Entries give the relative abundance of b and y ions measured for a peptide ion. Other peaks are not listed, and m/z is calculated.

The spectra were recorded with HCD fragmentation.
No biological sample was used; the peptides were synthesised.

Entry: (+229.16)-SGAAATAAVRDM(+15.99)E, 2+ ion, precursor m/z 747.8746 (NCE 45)
148.060,80 "y1"
317.202,350 "b1"
374.224,300 "b2"
445.261,490 "b3"
516.298,629 "b4"
543.317,589 "b10(2+)"
587.335,999 "b5"
600.830,989 "b11(2+)"
688.383,609 "b6"
759.420,669 "b7"
830.457,789 "b8"
929.525,250 "b9"

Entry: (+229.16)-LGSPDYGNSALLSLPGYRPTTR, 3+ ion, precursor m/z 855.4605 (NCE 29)
175.119,333 "y1"
343.254,428 "b1"
400.276,119 "b2"
474.267,452 "y4"
487.308,309 "b3"
530.799,48 "y9(2+)"
574.315,143 "y10(2+)"
630.857,48 "y11(2+)"
687.399,48 "y12(2+)"
699.387,571 "b5"
722.917,48 "y13(2+)"
766.433,71 "y14(2+)"
850.453,143 "y7"
851.965,71 "y16(2+)"
862.451,166 "b6"
919.472,119 "b7"
933.497,999 "y17(2+)"
947.506,309 "y8"
1033.515,95 "b8"
1039.537,333 "y19(2+)"
1046.057,119 "b18(2+)"
1083.053,71 "y20(2+)"
1111.564,500 "y21(2+)"
1120.547,71 "b9"
1147.622,119 "y10"
1191.584,262 "b10"
1195.631,190 "b21(2+)"
1260.706,71 "y11"
1304.668,119 "b11"
1504.785,71 "b13"

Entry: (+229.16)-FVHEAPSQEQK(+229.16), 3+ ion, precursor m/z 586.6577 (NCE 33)
252.671,40 "y2(2+)"
307.187,579 "b3(2+)"
371.708,939 "b4(2+)"
376.276,699 "y1"
377.239,120 "b1"
381.221,50 "y4(2+)"
407.226,999 "b5(2+)"
455.753,160 "b6(2+)"
473.264,819 "y6(2+)"
476.307,460 "b2"
499.269,70 "b7(2+)"
504.334,490 "y2"
508.782,150 "y7(2+)"
563.298,100 "b8(2+)"
613.366,360 "b3"
627.819,110 "b9(2+)"
633.377,589 "y3"
691.849,50 "b10(2+)"
742.409,599 "b4"
761.435,200 "y4"
813.446,749 "b5"
848.468,310 "y5"
945.520,470 "y6"
1016.557,80 "y7"

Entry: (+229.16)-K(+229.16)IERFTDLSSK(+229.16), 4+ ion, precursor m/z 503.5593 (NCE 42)
232.158,20 "y2(2+)"
294.218,80 "b1(2+)"
329.223,110 "b4(3+)"
350.760,130 "b2(2+)"
376.276,410 "y1"
411.929,70 "b6(3+)"
415.281,200 "b3(2+)"
450.271,999 "b7(3+)"
463.308,749 "y2"
487.966,40 "b8(3+)"
493.332,40 "b4(2+)"
516.977,40 "b9(3+)"
550.340,739 "y3"
591.838,30 "y8(2+)"
617.390,40 "b6(2+)"
663.424,519 "y4"
674.903,410 "b7(2+)"
712.901,40 "y10(2+)"
731.445,50 "b8(2+)"
774.961,50 "b9(2+)"
778.451,100 "y5"
818.477,50 "b10(2+)"
829.555,20 "b3"
879.498,50 "y6"
1026.567,20 "y7"

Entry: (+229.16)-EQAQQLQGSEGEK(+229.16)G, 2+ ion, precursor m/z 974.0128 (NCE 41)
359.213,879 "b1"
433.297,649 "y2"
487.271,999 "b2"
558.308,529 "b3"
562.340,130 "y3"
619.361,529 "y4"
686.367,619 "b4"
748.404,130 "y5"
814.426,669 "b5"
835.436,220 "y6"
892.457,430 "y7"
927.510,230 "b6"
1020.516,110 "y8"
1055.568,120 "b7"
1133.600,160 "y9"

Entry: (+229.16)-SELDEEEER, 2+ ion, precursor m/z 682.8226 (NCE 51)
175.119,999 "y1"
304.162,509 "y2"
317.202,300 "b1"
433.204,110 "y3"
446.245,549 "b2"
559.329,140 "b3"
562.247,70 "y4"
674.356,549 "b4"
691.289,110 "y5"
803.398,100 "b5"
806.316,20 "y6"
919.400,10 "y7"
932.441,20 "b6"

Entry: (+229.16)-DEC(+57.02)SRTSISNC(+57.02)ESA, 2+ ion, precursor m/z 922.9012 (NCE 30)
177.087,40 "y2"
306.130,20 "y3"
345.197,320 "b1"
466.160,70 "y4"
474.240,150 "b2"
533.245,30 "b7(2+)"
580.203,30 "y5"
589.787,90 "b8(2+)"
606.270,20 "y11(2+)"
633.303,70 "b9(2+)"
634.270,50 "b3"
667.235,50 "y6"
690.325,150 "b10(2+)"
721.302,30 "b4"
770.340,200 "b11(2+)"
834.861,999 "b12(2+)"
877.404,230 "b5"
878.377,559 "b13(2+)"
978.451,20 "b6"
1065.483,20 "b7"
1178.567,70 "b8"
1211.532,30 "y11"
1265.599,30 "b9"
1371.563,60 "y12"
1379.642,30 "b10"
1500.605,100 "y13"

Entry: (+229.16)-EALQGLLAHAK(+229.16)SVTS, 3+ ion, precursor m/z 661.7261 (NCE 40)
207.098,20 "y2"
359.213,150 "b1"
430.250,290 "b2"
479.780,130 "y7(2+)"
543.334,390 "b3"
571.840,10 "y9(2+)"
581.843,90 "b9(2+)"
617.361,50 "b10(2+)"
671.393,240 "b4"
728.414,999 "b5"
750.456,230 "y5"
777.464,10 "y13(2+)"
821.493,320 "y6"
841.498,569 "b6"
954.582,220 "b7"
958.552,150 "y7"
1025.619,220 "b8"
1029.589,100 "y8"
1142.673,30 "y9"

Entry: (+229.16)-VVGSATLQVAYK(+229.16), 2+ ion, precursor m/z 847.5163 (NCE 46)
329.239,999 "b1"
376.276,480 "y1"
428.307,270 "b2"
485.328,170 "b3"
539.339,260 "y2"
572.361,370 "b4"
610.376,260 "y3"
643.398,290 "b5"
709.445,110 "y4"
744.445,340 "b6"
857.529,120 "b7"
985.588,140 "b8"

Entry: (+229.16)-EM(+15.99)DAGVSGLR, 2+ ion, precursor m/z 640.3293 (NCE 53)
175.119,999 "y1"
288.203,80 "y2"
345.224,350 "y3"
359.213,440 "b1"
432.257,120 "y4"
506.248,10 "b2"
531.325,30 "y5"
588.346,60 "y6"
621.275,70 "b3"
659.383,509 "y7"
692.312,20 "b4"
749.334,40 "b5"
774.410,70 "y8"

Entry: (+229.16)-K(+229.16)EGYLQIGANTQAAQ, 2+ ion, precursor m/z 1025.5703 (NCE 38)
147.076,577 "y1"
218.114,289 "y2"
289.151,89 "y3"
417.209,67 "y4"
587.428,355 "b1"
645.895,644 "b7(2+)"
674.405,999 "b8(2+)"
709.924,533 "b9(2+)"
716.471,244 "b2"
766.945,600 "b10(2+)"
773.492,155 "b3"
817.469,311 "b11(2+)"
881.499,155 "b12(2+)"
917.017,67 "b13(2+)"
936.555,378 "b4"
1049.640,378 "b5"
1177.698,666 "b6"
1290.782,155 "b7"
1347.804,133 "b8"
1418.841,67 "b9"
1532.884,44 "b10"

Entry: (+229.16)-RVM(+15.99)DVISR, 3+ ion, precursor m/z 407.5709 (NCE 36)
175.119,922 "y1"
188.121,31 "y3(2+)"
193.639,369 "b1(2+)"
243.174,31 "b2(2+)"
262.151,599 "y2"
316.691,15 "b3(2+)"
374.205,461 "b4(2+)"
375.235,999 "y3"
423.739,138 "b5(2+)"
474.303,799 "y4"
480.281,61 "b6(2+)"
523.797,31 "b7(2+)"
589.330,369 "y5"
747.402,31 "b4"
846.471,31 "b5"

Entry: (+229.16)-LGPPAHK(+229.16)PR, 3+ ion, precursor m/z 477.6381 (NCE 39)
175.119,440 "y1"
272.172,420 "y2"
315.218,50 "y3(2+)"
343.254,330 "b1"
383.748,140 "y4(2+)"
400.276,859 "b2"
401.742,130 "b6(2+)"
419.266,40 "y5(2+)"
467.793,170 "y6(2+)"
497.328,110 "b3"
516.319,460 "y7(2+)"
544.830,999 "y8(2+)"
580.371,420 "b7(2+)"
594.381,20 "b4"
629.430,100 "y3"
665.418,509 "b5"
766.489,130 "y4"
802.477,120 "b6"
837.526,70 "y5"
934.578,260 "y6"
1031.631,40 "y7"
1088.653,80 "y8"

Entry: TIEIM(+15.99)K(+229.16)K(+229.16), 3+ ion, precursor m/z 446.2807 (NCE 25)
215.139,160 "b2"
344.182,60 "b3"
367.270,80 "y2(2+)"
376.276,90 "y1"
440.788,190 "y3(2+)"
497.330,250 "y4(2+)"
561.852,999 "y5(2+)"
618.393,20 "y6(2+)"